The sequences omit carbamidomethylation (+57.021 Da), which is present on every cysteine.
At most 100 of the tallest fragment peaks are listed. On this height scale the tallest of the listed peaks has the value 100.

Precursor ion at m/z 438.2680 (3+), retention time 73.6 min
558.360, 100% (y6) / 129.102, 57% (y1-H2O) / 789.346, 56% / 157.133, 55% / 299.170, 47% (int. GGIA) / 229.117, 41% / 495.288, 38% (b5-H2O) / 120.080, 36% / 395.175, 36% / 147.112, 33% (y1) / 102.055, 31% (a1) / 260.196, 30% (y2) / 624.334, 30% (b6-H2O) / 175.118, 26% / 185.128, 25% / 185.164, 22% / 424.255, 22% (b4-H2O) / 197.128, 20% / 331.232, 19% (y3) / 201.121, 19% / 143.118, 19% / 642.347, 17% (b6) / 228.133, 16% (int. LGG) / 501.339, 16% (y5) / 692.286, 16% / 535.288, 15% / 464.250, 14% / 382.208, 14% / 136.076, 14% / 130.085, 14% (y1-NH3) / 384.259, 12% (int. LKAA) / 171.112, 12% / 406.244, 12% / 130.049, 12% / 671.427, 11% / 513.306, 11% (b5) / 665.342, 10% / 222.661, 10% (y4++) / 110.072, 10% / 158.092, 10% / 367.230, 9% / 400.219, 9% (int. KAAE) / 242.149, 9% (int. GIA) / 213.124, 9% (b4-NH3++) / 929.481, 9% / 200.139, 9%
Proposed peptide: ELKAAELGGIAIK
Confidence: 0.99
Chemical formula: C59H105N15O18
Calculated mass: 1311.7762 Da
Precursor mass error: +4.5 ppm
From protein: acetyl-CoA C-acetyltransferase (BATR1942_10390, A0ABM5LYN8)
Residues: 23-35

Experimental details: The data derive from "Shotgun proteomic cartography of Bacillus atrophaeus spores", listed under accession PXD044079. The material is from Bacillus atrophaeus ATCC 9372. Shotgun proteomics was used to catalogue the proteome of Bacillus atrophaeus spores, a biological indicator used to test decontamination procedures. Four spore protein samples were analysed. Sample details: strain: ATCC 9372; material: spores; extract: SDS-PAGE single band, trypsin digest. Enzyme used for proteolysis: trypsin. Acquisition was done on Q Exactive HF.